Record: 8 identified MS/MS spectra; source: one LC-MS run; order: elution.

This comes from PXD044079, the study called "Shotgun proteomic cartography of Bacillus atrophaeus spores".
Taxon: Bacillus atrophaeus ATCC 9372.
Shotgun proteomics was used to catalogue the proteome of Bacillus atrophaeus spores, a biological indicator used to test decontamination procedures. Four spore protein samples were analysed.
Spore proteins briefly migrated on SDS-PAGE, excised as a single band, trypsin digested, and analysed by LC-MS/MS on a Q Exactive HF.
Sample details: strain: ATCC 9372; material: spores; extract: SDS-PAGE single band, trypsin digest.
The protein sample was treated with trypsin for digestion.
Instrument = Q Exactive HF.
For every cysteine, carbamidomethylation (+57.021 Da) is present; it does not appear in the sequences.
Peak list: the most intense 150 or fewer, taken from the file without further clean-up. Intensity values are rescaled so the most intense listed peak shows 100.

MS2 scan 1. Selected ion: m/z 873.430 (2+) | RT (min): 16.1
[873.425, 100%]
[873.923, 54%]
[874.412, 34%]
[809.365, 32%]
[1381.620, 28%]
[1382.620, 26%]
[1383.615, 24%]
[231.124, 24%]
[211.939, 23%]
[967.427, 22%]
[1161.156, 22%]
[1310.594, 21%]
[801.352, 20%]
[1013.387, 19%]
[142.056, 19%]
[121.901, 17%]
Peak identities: 967.427: y8+; 1310.594: y11+ +TNQ; 1381.620: y12+ +A; 809.365: y14++ +HV; 873.425: precursor++; 873.923: precursor++ M+1; 1382.620: y12+ M+1; 1383.615: y12+ M+2
Possible sequences:
  KHVATNQQGGQMQYR (90%)
Theoretical neutral mass: 1744.8427 Da
Explained intensity: 63%
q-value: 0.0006
Species: Bacillus atrophaeus

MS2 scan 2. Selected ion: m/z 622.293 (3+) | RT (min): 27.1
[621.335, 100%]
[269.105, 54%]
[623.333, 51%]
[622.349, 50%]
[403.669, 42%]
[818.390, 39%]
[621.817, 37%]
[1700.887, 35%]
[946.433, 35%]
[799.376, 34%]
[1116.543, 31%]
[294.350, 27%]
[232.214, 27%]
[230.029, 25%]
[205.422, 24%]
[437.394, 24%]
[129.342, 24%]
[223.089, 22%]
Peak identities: 818.390: y6+; 1116.543: y9+ +GLQ; 269.105: b2+ +MH; 403.669: b7++
Possible sequences:
  MHNTQHGLQQLNQCR (90%)
Theoretical neutral mass: 1863.8581 Da
Explained intensity: 24%
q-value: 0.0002
Species: Bacillus atrophaeus

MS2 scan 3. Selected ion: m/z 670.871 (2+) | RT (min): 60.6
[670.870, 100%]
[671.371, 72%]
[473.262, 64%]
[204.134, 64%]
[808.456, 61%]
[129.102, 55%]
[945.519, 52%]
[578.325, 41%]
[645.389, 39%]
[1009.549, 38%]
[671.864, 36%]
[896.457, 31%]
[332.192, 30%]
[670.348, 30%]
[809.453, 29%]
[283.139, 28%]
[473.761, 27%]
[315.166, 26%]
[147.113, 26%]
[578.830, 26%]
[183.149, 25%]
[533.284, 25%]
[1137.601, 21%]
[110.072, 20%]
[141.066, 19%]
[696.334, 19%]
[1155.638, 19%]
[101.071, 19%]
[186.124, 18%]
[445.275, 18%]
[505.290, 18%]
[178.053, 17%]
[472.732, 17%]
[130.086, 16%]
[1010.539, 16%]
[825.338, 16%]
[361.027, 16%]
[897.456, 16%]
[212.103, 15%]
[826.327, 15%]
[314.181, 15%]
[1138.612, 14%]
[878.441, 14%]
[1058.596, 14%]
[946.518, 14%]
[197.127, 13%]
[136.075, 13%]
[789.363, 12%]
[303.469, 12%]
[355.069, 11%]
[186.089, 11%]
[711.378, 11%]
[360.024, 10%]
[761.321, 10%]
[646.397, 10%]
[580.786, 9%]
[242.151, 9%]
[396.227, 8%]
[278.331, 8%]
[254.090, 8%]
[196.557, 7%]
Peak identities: 147.113: y1+ +K; 204.134: y2+ +G; 332.192: y3+ +Q; 445.275: y4+ +L; 645.389: y6+ +SI; 808.456: y7+ +Y; 945.519: y8+ +H; 473.262: y8++; 1058.596: y9+ +I; 1155.638: y10+ +P; 578.325: y10++; 186.089: b3+ +GGA; 283.139: b4+ +P; 396.227: b5+ +I; 533.284: b6+ +H; 696.334: b7+ +Y; 896.457: b9+ +SI; 1009.549: b10+ +L; 1137.601: b11+ +Q; 129.102: y1-H2O+; 130.086: y1-NH3+; 186.124: y2-H2O+; 314.181: y3-H2O+; 315.166: y3-NH3+; 878.441: b9-H2O+; 505.290: a6+; 670.870: precursor++; 242.151: LQ internal; 711.378: PIHYSI internal; 101.071: immonium Q; 110.072: immonium H; 136.075: immonium Y; 473.761: y8++ M+1; 578.830: y10++ M+1; 646.397: y6+ M+1; 671.371: precursor++ M+1; 809.453: y7+ M+1; 897.456: b9+ M+1; 946.518: y8+ M+1; 1138.612: b11+ M+1
Possible sequences:
  GGAPIHYSILQGK (99%)
Theoretical neutral mass: 1339.7248 Da
Explained intensity: 78%
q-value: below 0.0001
Species: Bacillus atrophaeus

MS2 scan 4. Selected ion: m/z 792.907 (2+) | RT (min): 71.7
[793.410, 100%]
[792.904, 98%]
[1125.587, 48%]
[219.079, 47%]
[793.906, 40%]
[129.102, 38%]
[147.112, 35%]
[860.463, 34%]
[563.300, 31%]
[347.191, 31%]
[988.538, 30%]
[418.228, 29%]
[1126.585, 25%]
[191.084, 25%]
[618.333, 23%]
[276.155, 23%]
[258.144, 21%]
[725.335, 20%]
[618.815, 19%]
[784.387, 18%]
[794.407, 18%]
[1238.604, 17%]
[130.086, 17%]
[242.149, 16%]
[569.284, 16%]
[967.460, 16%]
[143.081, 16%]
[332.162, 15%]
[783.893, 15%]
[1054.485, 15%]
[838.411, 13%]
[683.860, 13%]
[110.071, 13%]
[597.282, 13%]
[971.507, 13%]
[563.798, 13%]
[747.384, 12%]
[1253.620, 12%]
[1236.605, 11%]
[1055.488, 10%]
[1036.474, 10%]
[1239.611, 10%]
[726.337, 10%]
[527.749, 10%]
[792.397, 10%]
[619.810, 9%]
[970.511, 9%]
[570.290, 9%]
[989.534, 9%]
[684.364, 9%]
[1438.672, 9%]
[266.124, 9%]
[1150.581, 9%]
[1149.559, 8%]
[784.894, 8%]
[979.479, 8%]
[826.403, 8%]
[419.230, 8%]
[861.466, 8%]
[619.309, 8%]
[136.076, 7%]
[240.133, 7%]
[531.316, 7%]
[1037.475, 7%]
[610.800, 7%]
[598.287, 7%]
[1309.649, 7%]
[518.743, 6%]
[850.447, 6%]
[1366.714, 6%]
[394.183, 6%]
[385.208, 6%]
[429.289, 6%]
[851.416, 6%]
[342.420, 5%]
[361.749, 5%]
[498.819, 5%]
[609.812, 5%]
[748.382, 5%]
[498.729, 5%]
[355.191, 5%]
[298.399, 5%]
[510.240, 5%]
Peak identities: 147.112: y1+ +K; 276.155: y2+ +E; 347.191: y3+ +A; 418.228: y4+ +A; 531.316: y5+ +I; 747.384: y7+ +ES; 860.463: y8+ +L; 988.538: y9+ +Q; 1125.587: y10+ +H; 563.300: y10++; 1253.620: y11+ +Q; 1366.714: y12+ +I; 683.860: y12++; 219.079: b2+ +SM; 332.162: b3+ +I; 597.282: b5+ +QH; 725.335: b6+ +Q; 838.411: b7+ +L; 967.460: b8+ +E; 1054.485: b9+ +S; 527.749: b9++; 1238.604: b11+ +IA; 619.810: b11++; 1309.649: b12+ +A; 1438.672: b13+ +E; 129.102: y1-H2O+; 130.086: y1-NH3+; 258.144: y2-H2O+; 970.511: y9-H2O+; 971.507: y9-NH3+; 1236.605: y11-NH3+; 618.333: y11-H2O++; 618.815: y11-NH3++; 1036.474: b9-H2O+; 518.743: b9-H2O++; 1149.559: b10-H2O+; 610.800: b11-H2O++; 191.084: a2+; 569.284: a5+; 783.893: precursor-H2O++; 784.387: precursor-NH3++; 792.904: precursor++; 143.081: AA internal; 242.149: IQ internal; 266.124: QH internal; 385.208: IAAE internal; 394.183: QHQ internal; 110.071: immonium H; 419.230: y4+ M+1; 563.798: y10++ M+1; 570.290: a5+ M+1; 598.287: b5+ M+1; 684.364: y12++ M+1; 726.337: b6+ M+1; 748.382: y7+ M+1; 784.894: precursor-NH3++ M+1; 793.410: precursor++ M+1; 793.906: precursor++ M+2; 794.407: precursor++ M+3; 861.466: y8+ M+1; 989.534: y9+ M+1; 1037.475: b9-H2O+ M+1; 1055.488: b9+ M+1; 1126.585: y10+ M+1; 1239.611: b11+ M+1
Possible sequences:
  SMIQHQLESIAAEK (99%)
Theoretical neutral mass: 1583.7977 Da
Explained intensity: 91%
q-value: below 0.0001
Species: Bacillus atrophaeus

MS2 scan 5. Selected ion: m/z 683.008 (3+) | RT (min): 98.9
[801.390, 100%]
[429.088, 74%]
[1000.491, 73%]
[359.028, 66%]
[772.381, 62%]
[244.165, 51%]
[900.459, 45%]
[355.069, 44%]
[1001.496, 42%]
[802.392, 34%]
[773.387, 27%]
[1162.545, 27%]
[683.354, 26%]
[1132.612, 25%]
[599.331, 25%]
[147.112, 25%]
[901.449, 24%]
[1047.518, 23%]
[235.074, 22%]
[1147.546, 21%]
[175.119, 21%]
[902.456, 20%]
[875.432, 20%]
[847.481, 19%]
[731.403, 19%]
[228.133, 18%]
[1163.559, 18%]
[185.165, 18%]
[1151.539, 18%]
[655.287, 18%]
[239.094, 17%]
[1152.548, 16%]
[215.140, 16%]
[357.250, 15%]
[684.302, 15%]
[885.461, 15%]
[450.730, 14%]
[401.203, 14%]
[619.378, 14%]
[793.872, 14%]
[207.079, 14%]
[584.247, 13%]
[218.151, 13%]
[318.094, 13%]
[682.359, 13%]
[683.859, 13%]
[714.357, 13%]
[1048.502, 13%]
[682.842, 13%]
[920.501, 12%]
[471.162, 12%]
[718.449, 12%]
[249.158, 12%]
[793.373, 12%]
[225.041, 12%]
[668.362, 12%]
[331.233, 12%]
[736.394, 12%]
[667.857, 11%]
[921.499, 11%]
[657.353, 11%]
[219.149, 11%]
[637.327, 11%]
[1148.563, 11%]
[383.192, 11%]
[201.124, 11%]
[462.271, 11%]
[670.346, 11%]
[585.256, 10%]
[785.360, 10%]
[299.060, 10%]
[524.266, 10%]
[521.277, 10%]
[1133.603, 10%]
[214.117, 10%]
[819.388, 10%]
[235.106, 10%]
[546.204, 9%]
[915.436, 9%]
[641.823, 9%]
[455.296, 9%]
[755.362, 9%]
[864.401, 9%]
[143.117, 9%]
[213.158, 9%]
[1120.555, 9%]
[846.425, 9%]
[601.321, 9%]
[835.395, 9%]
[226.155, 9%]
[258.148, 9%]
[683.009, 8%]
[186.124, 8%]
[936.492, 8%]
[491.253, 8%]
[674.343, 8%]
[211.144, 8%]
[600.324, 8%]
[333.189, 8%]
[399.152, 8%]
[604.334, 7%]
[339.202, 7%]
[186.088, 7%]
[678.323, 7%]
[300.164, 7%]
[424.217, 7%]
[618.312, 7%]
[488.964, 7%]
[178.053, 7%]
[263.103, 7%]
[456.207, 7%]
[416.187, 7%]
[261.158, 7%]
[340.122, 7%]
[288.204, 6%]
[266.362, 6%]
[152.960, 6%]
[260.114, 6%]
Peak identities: 147.112: y1+ +K; 218.151: y2+ +A; 331.233: y3+ +L; 462.271: y4+ +M; 599.331: y5+ +H; 714.357: y6+ +D; 801.390: y7+ +S; 401.203: y7++; 900.459: y8+ +V; 450.730: y8++; 1047.518: y9+ +F; 524.266: y9++; 1162.545: y10+ +D; 455.296: b4+; 657.353: b6+ +SD; 772.381: b7+ +D; 885.461: b8+ +I; 1000.491: b9+ +D; 1147.546: b10+ +F; 793.373: b14++; 915.436: b16++ +ML; 201.124: y2-NH3+; 339.202: b3-NH3+; 219.149: b4-H2O++; 755.362: b7-NH3+; 683.009: precursor+++; 318.094: SDD internal; 340.122: SDH internal; 471.162: SDHM internal; 773.387: b7+ M+1; 793.872: b14++ M+1; 802.392: y7+ M+1; 1001.496: b9+ M+1
Possible sequences:
  KLNVSDDIDFVSDHMLAK (99%)
Theoretical neutral mass: 2046.0092 Da
Explained intensity: 39%
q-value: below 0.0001
Species: Bacillus atrophaeus

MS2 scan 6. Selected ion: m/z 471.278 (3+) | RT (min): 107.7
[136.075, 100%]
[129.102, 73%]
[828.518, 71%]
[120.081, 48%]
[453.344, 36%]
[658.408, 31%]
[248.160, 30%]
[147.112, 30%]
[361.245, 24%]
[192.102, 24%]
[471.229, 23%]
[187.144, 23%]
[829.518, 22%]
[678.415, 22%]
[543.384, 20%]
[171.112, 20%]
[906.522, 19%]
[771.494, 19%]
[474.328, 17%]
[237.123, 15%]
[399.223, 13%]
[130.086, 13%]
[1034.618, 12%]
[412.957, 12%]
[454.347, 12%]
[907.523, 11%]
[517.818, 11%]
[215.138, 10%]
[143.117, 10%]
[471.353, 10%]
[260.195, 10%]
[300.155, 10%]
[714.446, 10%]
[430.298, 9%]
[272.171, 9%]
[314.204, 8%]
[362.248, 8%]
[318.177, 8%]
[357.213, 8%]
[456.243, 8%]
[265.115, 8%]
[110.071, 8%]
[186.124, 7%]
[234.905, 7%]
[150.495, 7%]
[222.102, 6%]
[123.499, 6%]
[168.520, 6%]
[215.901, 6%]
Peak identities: 147.112: y1+ +K; 248.160: y2+ +T; 361.245: y3+ +L; 474.328: y4+ +I; 678.415: y6+ +GF; 906.522: y8+ +DI; 1034.618: y9+ +K; 517.818: y9++; 265.115: b2+ +YT; 129.102: y1-H2O+; 130.086: y1-NH3+; 237.123: a2+; 187.144: TL-CO internal; 215.138: TL internal; 357.213: LKD internal; 120.081: immonium F; 136.075: immonium Y; 362.248: y3+ M+1; 907.523: y8+ M+1
Possible sequences:
  YTLKDIGFILTK (99%)
Theoretical neutral mass: 1410.8123 Da
Explained intensity: 52%
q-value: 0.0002
Species: Bacillus atrophaeus
Probably co-isolated: LGIDLGIIK (2+), giving 171.112: b2+; 260.195: y2+; 399.223: b4+; 430.298: y4+; 543.384: y5+; 658.408: y6+; 771.494: y7+; 828.518: y8+

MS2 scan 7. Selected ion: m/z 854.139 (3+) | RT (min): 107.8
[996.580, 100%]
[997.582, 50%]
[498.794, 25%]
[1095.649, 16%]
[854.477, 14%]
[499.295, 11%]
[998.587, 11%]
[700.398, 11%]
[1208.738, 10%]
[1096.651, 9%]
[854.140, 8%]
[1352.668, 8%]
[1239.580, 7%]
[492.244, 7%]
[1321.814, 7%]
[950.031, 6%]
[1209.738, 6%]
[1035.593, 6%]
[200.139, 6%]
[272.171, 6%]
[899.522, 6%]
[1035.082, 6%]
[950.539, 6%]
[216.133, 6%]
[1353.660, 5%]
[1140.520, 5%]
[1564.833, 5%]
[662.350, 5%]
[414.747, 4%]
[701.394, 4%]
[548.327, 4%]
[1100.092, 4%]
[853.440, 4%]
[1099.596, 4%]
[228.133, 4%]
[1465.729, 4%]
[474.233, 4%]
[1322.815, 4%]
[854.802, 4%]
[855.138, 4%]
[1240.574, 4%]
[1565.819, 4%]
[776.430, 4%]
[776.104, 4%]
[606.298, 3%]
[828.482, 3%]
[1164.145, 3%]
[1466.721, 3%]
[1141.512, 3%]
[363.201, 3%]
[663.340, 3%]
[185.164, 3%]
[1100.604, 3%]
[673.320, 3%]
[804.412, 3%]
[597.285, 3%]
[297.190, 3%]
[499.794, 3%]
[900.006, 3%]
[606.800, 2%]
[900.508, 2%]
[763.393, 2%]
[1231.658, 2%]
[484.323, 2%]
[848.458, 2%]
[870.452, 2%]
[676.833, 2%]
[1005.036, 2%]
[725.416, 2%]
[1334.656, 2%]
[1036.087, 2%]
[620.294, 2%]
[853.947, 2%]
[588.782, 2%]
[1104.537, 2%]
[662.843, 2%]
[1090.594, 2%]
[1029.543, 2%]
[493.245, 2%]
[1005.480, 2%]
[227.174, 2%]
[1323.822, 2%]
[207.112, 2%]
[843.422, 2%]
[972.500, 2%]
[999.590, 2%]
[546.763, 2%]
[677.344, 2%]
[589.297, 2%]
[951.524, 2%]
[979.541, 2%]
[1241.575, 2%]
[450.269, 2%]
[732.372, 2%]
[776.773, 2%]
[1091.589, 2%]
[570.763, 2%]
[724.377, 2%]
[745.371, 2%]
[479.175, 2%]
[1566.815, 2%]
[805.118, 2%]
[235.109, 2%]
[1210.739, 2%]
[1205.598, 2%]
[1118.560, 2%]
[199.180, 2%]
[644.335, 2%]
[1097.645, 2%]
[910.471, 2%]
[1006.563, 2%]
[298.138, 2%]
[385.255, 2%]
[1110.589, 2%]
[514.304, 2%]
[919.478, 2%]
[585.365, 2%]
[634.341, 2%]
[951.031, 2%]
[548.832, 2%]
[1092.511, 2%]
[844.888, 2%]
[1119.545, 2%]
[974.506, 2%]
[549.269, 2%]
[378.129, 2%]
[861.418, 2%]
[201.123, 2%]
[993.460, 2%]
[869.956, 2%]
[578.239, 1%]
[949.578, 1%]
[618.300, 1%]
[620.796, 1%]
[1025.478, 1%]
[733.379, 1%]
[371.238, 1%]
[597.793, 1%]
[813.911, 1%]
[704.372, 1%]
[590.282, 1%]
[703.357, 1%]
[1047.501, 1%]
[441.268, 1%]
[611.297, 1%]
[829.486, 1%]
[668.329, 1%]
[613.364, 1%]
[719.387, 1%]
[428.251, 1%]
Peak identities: 272.171: y2+ +PR; 385.255: y3+ +L; 484.323: y4+ +V; 613.364: y5+ +E; 700.398: y6+ +S; 828.482: y7+ +K; 414.747: y7++; 899.522: y8+ +A; 450.269: y8++; 996.580: y9+ +P; 498.794: y9++; 1095.649: y10+ +V; 548.327: y10++; 1208.738: y11+ +L; 1321.814: y12+ +L; 950.031: y17++; 1006.563: y18++ +L; 1035.082: y19++ +G; 1099.596: y20++ +E; 776.104: y21+++ +K; 805.118: y22+++ +S; 235.109: b2+ +FS; 363.201: b3+ +K; 492.244: b4+ +E; 549.269: b5+ +G; 662.350: b6+ +L; 763.393: b7+ +T; 910.471: b8+ +F; 1025.478: b9+ +D; 1140.520: b10+ +D; 570.763: b10++; 1239.580: b11+ +V; 620.294: b11++; 1352.668: b12+ +L; 676.833: b12++; 1465.729: b13+ +L; 1564.833: b14+ +V; 974.506: b18++; 441.268: y8-H2O++; 979.541: y9-NH3+; 1090.594: y20-H2O++; 474.233: b4-H2O+; 644.335: b6-H2O+; 745.371: b7-H2O+; 611.297: b11-H2O++; 1334.656: b12-H2O+; 668.329: b12-NH3++; 724.377: b13-H2O++; 207.112: a2+; 848.458: precursor-NH3+++; 854.140: precursor+++; 199.180: LL-CO internal; 200.139: AK internal; 216.133: SK internal; 227.174: LL internal; 297.190: PAK internal; 378.129: FDD internal; 428.251: KEGL internal; 479.175: TFDD internal; 493.245: b4+ M+1; 499.295: y9++ M+1; 499.794: y9++ M+2; 548.832: y10++ M+1; 620.796: b11++ M+1; 829.486: y7+ M+1; 854.477: precursor+++ M+1; 950.539: y17++ M+1; 997.582: y9+ M+1; 998.587: y9+ M+2; 999.590: y9+ M+3; 1035.593: y19++ M+1; 1036.087: y19++ M+2; 1096.651: y10+ M+1; 1100.092: y20++ M+1; 1209.738: y11+ M+1; 1210.739: y11+ M+2; 1240.574: b11+ M+1; 1241.575: b11+ M+2; 1322.815: y12+ M+1; 1323.822: y12+ M+2; 1353.660: b12+ M+1; 1466.721: b13+ M+1
Possible sequences:
  FSKEGLTFDDVLLVPAKSEVLPR (99%)
Theoretical neutral mass: 2559.3948 Da
Explained intensity: 77%
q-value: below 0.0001
Species: Bacillus atrophaeus

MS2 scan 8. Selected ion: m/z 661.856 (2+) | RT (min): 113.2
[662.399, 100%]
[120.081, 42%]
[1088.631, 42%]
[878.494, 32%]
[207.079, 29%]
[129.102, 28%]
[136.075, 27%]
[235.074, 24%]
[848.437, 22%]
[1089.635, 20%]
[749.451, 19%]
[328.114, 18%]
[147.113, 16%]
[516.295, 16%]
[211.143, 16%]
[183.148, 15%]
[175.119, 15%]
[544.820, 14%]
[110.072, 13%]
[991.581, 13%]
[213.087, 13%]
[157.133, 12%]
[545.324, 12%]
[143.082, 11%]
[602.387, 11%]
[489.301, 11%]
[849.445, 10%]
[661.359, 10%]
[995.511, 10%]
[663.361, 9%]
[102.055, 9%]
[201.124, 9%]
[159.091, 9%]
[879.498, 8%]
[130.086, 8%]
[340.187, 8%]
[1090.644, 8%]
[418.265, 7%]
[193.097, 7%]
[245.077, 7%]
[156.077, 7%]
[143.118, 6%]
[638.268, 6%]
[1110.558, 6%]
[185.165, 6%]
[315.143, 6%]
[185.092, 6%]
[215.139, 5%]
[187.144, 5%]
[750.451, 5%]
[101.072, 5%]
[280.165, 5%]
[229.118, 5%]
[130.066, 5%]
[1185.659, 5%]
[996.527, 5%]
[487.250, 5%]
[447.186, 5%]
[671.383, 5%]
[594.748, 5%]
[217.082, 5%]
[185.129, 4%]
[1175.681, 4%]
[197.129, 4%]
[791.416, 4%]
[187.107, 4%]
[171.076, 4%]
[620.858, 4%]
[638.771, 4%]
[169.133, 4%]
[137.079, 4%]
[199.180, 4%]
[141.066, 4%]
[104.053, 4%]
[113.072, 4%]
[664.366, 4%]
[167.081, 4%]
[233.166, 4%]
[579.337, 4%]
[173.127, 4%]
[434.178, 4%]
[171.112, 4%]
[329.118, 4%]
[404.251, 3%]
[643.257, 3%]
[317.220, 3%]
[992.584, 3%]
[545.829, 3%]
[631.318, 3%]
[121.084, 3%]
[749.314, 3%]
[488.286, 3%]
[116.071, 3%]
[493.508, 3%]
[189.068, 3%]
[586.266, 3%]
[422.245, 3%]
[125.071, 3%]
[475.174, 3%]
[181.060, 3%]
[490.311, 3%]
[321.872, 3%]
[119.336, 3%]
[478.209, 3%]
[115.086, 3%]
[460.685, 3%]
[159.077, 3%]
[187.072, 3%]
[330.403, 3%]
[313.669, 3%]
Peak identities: 147.113: y1+ +K; 317.220: y3+ +GL; 418.265: y4+ +T; 489.301: y5+ +A; 602.387: y6+ +L; 749.451: y7+ +F; 878.494: y8+ +E; 991.581: y9+ +L; 1088.631: y10+ +P; 544.820: y10++; 235.074: b2+ +M[Oxidation]S; 129.102: y1-H2O+; 130.086: y1-NH3+; 579.337: y11-H2O++; 171.076: b2-CH4SO+; 207.079: a2+; 340.187: PLE internal; 102.055: immonium E; 104.053: immonium M; 120.081: immonium F; 121.084: immonium F M+1; 545.324: y10++ M+1; 545.829: y10++ M+2; 750.451: y7+ M+1; 879.498: y8+ M+1; 992.584: y9+ M+1; 1089.635: y10+ M+1; 1090.644: y10+ M+2
Possible sequences:
  M[Oxidation]SPLEFLATGLK (99%)
Theoretical neutral mass: 1321.6952 Da
Explained intensity: 39%
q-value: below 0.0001
Species: Bacillus atrophaeus